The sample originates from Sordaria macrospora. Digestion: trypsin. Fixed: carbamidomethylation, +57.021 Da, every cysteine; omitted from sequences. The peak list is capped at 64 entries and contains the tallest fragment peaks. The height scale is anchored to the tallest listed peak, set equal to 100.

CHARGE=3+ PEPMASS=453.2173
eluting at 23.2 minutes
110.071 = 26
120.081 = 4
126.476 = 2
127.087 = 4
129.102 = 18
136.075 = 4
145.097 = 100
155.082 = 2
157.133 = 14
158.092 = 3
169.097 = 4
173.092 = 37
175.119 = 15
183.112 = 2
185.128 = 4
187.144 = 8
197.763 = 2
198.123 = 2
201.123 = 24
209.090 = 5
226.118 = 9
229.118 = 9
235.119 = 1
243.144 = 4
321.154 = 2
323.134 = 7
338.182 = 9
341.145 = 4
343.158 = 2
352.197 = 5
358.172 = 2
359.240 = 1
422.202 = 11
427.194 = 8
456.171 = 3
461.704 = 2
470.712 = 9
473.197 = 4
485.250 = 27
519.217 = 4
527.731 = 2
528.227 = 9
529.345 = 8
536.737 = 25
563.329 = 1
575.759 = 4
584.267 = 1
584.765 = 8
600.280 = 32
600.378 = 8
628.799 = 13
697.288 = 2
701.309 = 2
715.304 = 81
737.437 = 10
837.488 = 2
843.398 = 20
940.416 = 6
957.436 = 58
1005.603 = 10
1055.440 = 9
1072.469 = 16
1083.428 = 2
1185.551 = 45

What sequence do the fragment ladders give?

The precursor sits at m/z 453.2173 with charge 3+, so the neutral mass is 1356.630 Da.

y ions in order from the C-terminus, measured from water plus a proton (19.018):
y1 175.119: +156.101 = R
y2 338.182: +163.063 = Y
y3 485.250: +147.068 = F
y4 600.280: +115.030 = D
y5 715.304: +115.024 = D
y6 843.398: +128.094 = K
y7 957.436: +114.038 = N
y8 1072.469: +115.033 = D
y9 1185.551: +113.082 = L/I
Going from the last y ion to the whole peptide (MH+): 172.09 = a gap consistent with A + T

Sequence with mass gaps: <172.09>LDNKDDFYR. I and L are not distinguished.

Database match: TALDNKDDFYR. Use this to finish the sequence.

172.09: TA, 172.085 by calculation
The whole peptide comes to 1356.631 Da, against 1356.630 measured.

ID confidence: 0.99
Fragment assignments: [(120.08, "imm. F"), (136.08, "imm. Y"), (145.10, "a(2)"), (155.08, "b(2)-H2O"), (157.13, "internal-AL-CO"), (158.09, "y(1)-NH3"), (173.09, "b(2)"), (175.12, "y(1)"), (185.13, "internal-AL"), (201.12, "internal-LD-CO"), (229.12, "internal-LD"), (243.14, "internal-NK"), (321.15, "y(2)-NH3"), (338.18, "y(2)"), (343.16, "internal-LDN"), (358.17, "internal-DNK"), (422.20, "y(6)++"), (470.71, "y(7)-NH3++"), (473.20, "internal-DNKD"), (485.25, "y(3)"), (527.73, "y(8)-H2O++"), (528.23, "y(8)-NH3++"), (536.74, "y(8)++"), (584.77, "y(9)-NH3++"), (600.28, "y(4)"), (628.80, "y(10)++"), (697.29, "y(5)-H2O"), (715.30, "y(5)"), (843.40, "y(6)"), (940.42, "y(7)-NH3"), (957.44, "y(7)"), (1055.44, "y(8)-NH3"), (1072.47, "y(8)"), (1185.55, "y(9)")]